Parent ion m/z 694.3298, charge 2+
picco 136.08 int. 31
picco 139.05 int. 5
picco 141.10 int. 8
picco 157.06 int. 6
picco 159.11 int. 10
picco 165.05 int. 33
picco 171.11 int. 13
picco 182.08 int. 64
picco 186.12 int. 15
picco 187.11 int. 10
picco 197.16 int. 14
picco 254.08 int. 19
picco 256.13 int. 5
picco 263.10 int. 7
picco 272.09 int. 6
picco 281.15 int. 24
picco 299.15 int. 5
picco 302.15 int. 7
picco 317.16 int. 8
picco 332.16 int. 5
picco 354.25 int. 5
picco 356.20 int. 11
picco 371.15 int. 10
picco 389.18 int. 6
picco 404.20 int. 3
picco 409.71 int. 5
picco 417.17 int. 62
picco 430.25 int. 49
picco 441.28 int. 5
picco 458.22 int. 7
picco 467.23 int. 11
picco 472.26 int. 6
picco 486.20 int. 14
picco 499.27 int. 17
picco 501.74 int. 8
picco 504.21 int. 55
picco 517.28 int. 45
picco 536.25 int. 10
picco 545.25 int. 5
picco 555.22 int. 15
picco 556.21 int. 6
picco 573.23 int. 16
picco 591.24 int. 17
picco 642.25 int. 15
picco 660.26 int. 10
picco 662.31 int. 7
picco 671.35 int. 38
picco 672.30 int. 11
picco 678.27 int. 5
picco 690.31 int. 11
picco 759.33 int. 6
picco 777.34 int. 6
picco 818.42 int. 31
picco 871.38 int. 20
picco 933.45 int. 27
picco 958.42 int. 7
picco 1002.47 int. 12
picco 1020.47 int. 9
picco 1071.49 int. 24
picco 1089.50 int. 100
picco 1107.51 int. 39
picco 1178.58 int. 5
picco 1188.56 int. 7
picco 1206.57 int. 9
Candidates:
* (+57.02)-KMLSPGFDSSVY [0.55]
* K(+57.02)MLSPGFDSSVY [0.30]
Too few site-determining ions to place the modification firmly.
From protein: ADAMTS-like protein 2 (Adamtsl2, Q7TSK7)
Organism: Mus musculus
Peak assignments under the best match: 1089.50 = b10-H2O, 182.08 = y1, 417.17 = int(PGFD), 504.21 = int(PGFDS), 430.25 = b3, 517.28 = b4, 1107.51 = b10, 671.35 = b6, 818.42 = b7, 136.08 = immonium Y, 933.45 = b8, 281.15 = y2, 1071.49 = y10, 871.38 = y8, 591.24 = int(PGFDSS), 499.27 = b4-H2O, 186.12 = b1, 1002.47 = b9-H2O, 467.23 = b8 2+, 159.11 = int(SV-CO), 187.11 = int(SV), 1206.57 = b11, 1020.47 = b9, 317.16 = b2, 501.74 = b9-H2O 2+, 458.22 = b8-H2O 2+, 1188.56 = b11-H2O, 263.10 = int(FD), 302.15 = int(PGF), 389.18 = int(SPGF), 332.16 = int(MLS), 545.25 = b10-H2O 2+, 409.71 = b7 2+, 299.15 = b2-H2O, 1178.58 = a11

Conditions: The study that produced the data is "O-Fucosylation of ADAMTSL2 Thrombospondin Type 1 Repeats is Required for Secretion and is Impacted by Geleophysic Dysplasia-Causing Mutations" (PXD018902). organism=Mus musculus. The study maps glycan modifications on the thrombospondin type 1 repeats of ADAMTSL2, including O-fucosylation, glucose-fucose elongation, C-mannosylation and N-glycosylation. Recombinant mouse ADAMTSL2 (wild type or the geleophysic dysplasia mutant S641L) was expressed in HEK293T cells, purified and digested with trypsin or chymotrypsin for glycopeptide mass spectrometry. Experimental condition: strain: HEK293T (expression host); material: purified recombinant ADAMTSL2-Myc-6xHis protein. The peptides result from digestion with chymotrypsin. How were the spectra acquired? On Q Exactive, using HCD.